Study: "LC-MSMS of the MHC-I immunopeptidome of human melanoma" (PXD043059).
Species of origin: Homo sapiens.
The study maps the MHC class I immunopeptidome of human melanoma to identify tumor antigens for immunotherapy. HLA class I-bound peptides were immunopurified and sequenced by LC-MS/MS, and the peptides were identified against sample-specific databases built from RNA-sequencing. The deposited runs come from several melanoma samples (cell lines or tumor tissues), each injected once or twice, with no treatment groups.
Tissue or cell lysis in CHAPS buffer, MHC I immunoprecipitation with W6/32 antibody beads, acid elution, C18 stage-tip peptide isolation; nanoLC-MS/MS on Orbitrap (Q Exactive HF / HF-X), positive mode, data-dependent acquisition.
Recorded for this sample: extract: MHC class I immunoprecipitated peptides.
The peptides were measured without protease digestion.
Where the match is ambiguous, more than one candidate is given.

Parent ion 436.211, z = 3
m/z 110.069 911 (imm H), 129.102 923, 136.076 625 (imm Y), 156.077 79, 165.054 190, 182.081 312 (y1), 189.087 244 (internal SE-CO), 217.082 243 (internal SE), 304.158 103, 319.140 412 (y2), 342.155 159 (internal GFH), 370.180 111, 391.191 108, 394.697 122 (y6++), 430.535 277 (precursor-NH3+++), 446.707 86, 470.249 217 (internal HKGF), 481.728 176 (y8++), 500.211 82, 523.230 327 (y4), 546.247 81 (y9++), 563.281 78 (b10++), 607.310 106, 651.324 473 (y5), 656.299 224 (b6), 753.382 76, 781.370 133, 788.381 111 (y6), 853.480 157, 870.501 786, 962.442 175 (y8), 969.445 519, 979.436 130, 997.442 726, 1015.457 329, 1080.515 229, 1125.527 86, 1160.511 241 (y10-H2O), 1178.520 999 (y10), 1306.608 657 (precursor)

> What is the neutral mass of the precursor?
1305.611 Da, i.e. (m/z − 1.00728) × 3.

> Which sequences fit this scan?
KSESSHKGFHY
Estimated confidence: almost certain